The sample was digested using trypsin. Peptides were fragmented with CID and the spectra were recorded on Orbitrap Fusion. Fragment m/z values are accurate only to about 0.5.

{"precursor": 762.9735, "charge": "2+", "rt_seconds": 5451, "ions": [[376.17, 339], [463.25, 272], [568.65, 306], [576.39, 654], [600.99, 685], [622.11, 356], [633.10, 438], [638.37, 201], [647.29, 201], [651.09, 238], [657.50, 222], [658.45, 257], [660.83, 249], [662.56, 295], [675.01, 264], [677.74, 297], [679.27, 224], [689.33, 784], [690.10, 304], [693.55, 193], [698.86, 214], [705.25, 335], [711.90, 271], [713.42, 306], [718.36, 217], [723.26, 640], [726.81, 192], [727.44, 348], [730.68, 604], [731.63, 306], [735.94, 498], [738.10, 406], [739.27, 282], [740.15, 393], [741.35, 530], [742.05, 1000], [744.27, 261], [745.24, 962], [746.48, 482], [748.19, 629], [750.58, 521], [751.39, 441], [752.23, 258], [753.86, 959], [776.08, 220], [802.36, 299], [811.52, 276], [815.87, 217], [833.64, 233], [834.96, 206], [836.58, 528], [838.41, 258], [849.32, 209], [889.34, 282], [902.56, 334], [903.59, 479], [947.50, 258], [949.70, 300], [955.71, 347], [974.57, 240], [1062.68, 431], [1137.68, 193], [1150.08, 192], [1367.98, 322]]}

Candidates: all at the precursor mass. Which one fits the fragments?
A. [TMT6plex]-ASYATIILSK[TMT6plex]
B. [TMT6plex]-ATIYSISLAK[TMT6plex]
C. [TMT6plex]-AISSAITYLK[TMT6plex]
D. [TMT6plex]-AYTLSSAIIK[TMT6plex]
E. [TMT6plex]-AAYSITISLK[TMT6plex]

[TMT6plex]-ASYATIILSK[TMT6plex], candidate A. Ion matches (b and y): 14 for A, 3 for B, 3 for C, 2 for D and 8 for E.

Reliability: almost certain
Peaks accounted for: 376.17 (y1) | 463.25 (y2) | 576.39 (y3) | 622.11 (b4) | 689.33 (y4) | 723.26 (b5) | 753.86 (precursor-H2O++) | 802.36 (y5) | 836.58 (b6) | 903.59 (y6) | 949.70 (b7) | 974.57 (y7) | 1062.68 (b8) | 1137.68 (y8)